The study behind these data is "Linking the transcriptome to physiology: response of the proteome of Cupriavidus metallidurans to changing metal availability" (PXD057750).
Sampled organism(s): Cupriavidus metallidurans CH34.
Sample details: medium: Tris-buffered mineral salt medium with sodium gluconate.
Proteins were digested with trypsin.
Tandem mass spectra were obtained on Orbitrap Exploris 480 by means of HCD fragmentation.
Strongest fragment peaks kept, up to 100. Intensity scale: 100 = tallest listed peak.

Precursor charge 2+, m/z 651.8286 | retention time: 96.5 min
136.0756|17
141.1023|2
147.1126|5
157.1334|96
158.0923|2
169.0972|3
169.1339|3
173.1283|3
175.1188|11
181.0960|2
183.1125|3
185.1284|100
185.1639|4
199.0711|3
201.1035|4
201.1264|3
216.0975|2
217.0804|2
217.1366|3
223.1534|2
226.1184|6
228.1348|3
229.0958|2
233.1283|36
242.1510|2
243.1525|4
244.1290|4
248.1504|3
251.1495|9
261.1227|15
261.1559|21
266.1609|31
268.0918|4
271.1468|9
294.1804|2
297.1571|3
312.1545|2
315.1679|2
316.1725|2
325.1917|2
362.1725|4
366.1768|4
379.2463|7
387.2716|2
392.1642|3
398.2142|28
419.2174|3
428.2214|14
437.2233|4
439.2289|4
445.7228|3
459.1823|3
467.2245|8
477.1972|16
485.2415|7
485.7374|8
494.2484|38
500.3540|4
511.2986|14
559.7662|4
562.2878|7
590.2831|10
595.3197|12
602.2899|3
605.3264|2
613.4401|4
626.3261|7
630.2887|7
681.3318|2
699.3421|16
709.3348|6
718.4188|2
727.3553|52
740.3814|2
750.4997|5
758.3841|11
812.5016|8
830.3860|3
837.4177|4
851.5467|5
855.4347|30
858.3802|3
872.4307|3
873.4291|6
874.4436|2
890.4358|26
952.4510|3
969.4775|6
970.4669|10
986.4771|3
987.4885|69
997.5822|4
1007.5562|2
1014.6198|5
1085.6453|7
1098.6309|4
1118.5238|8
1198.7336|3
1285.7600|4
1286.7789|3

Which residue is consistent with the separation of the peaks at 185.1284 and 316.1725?
The gap comes to 131.0441. The residue that fits is methionine (M), residue mass 131.0405.

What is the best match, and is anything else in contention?
ALMPYTDLHKN, probability 99%

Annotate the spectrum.
y2	261.16
y3	398.21
y4	511.30
y5	626.33
y7	890.44
y7²⁺	445.72
y8	987.49
y8²⁺	494.25
y9	1118.52
y9²⁺	559.77
b2	185.13
b3	316.17
y2-NH3	244.13
y7-H2O	872.43
y8-H2O	969.48
y8-NH3	970.47
y8-H2O²⁺	485.24
y8-NH3²⁺	485.74
a2	157.13
TD-H2O internal	199.07
TD internal	217.08
LH-CO internal	223.15
PY-CO internal	233.13
LH internal	251.15
PY internal	261.12
HK internal	266.16
PYT internal	362.17
DLH internal	366.18
LHK internal	379.25
MPY internal	392.16
TDLH internal	467.22
PYTD internal	477.20
PYTDL internal	590.28
Y immonium	136.08

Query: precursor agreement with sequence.
The m/z calculates to 651.8292, so the error is -0.9 ppm.